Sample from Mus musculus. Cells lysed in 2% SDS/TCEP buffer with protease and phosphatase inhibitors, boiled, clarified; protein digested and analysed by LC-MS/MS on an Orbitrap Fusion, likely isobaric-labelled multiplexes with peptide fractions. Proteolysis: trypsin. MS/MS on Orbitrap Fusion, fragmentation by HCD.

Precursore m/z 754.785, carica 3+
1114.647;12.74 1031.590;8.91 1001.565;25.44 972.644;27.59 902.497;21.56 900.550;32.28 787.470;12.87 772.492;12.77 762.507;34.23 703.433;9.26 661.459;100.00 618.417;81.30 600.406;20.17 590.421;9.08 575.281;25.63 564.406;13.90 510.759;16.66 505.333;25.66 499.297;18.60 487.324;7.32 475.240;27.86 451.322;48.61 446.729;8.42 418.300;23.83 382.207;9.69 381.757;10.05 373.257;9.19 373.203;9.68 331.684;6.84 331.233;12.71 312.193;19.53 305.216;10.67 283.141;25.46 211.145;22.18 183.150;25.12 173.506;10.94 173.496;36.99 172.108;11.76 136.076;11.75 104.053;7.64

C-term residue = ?
K, that is, lysine.

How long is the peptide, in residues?
16 amino acid residues.

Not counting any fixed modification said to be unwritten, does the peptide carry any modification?
Yes. Modification list: a TMTpro tag on the N-terminus and a TMTpro tag on K16.

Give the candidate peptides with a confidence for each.
1. [TMTpro]-ISLPGQMTGTPITPLK[TMTpro] | 99%

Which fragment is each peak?
y1 at 451.322, y2 at 564.406, y3 at 661.459, y3++ at 331.233, y4 at 762.507, y4++ at 381.757, y6 at 972.644, b1 at 418.300, b2 at 505.333, b3 at 618.417, b5 at 772.492, b6 at 900.550, b7 at 1031.590, b2-H2O at 487.324, b3-H2O at 600.406, a3 at 590.421, int. LP-CO at 183.150, int. LP at 211.145, int. PGQ at 283.141, int. TPI at 312.193, immonium M at 104.053, whole tag at 305.216
Probable co-eluting peptide: [TMTpro]-GHYTEGAELVDSVLDVVR, 3+, precursor 755.07. Ions: y3 at 373.257, b2 at 499.297, y7 at 787.470, y8 at 902.497, y9 at 1001.565, y10 at 1114.647